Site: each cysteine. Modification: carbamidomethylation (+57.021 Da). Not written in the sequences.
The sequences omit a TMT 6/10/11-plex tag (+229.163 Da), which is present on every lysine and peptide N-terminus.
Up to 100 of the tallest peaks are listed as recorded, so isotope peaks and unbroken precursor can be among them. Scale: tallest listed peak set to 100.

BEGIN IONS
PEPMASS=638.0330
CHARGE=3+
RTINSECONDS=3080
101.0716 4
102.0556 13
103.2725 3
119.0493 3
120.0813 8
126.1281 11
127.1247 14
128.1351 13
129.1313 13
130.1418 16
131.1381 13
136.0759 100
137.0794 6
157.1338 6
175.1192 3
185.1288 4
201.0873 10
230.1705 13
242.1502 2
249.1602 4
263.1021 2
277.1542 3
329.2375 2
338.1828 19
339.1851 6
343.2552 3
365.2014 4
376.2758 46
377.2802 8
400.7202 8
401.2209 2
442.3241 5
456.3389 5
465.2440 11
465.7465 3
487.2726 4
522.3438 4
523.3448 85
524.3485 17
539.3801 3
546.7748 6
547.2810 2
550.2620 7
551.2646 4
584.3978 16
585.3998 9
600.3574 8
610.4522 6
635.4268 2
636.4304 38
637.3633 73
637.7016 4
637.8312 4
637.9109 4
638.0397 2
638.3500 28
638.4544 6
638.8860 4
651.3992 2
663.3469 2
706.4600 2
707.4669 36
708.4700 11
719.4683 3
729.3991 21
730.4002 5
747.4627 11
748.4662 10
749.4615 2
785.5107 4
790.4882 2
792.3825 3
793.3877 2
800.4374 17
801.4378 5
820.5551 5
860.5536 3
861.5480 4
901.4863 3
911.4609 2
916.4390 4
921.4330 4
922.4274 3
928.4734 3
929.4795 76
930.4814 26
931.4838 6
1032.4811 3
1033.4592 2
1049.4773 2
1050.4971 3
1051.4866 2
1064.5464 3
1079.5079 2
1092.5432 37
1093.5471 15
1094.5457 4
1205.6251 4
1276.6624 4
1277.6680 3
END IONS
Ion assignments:
  136.0759 immonium Y
  523.3448 y2
  929.4795 b6
  376.2758 y1
  636.4304 y3
  1092.5432 b7
  707.4669 y4
  930.4814 b6 M+1
  729.3991 b4
  800.4374 b5
  524.3485 y2 M+1
  130.1418 tag reporter
  1093.5471 b7 M+1
  127.1247 tag reporter
  230.1705 intact tag
  128.1351 tag reporter
  131.1381 tag reporter
  102.0556 immonium E
  129.1313 tag reporter
  126.1281 tag reporter
  708.4700 y4 M+1
  201.0873 internal-EA
  120.0813 immonium F
  377.2802 y1 M+1
  600.3574 b3
  137.0794 immonium Y M+1
  157.1338 internal-LA-CO
  931.4838 b6 M+2
  730.4002 b4 M+1
  820.5551 y5
  801.4378 b5 M+1
  1205.6251 b8
  1276.6624 b9
  249.1602 internal-YL-CO
  487.2726 b2
  101.0716 immonium Q
  1094.5457 b7 M+2
  185.1288 internal-LA
  1277.6680 b9 M+1
  277.1542 internal-YL
  1064.5464 a7
  901.4863 a6
  911.4609 b6-H2O
Putative peptide: QELEAEYLAIFK
Posterior probability: 99%
PTMs: only the fixed ones
Chemical formula: C84[13C]8H144N16[15N]2O25
Calculated monoisotopic mass: 1911.0759 Da
Error: +0.7 ppm
Backbone bonds with an ion: 10 of 11
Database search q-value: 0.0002
Precursor neutral mass: 1911.077 Da
Order not fixed by the main ion series: Q1-E2

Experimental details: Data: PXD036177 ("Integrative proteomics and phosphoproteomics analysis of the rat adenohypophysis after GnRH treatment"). Species sampled: Rattus norvegicus. Recorded for this sample: material: adenohypophysis; multiplexed conditions: negative control and GnRH (gonadorelin) treated. Enzymatic digestion was performed using trypsin. These are HCD spectra acquired on Q Exactive HF.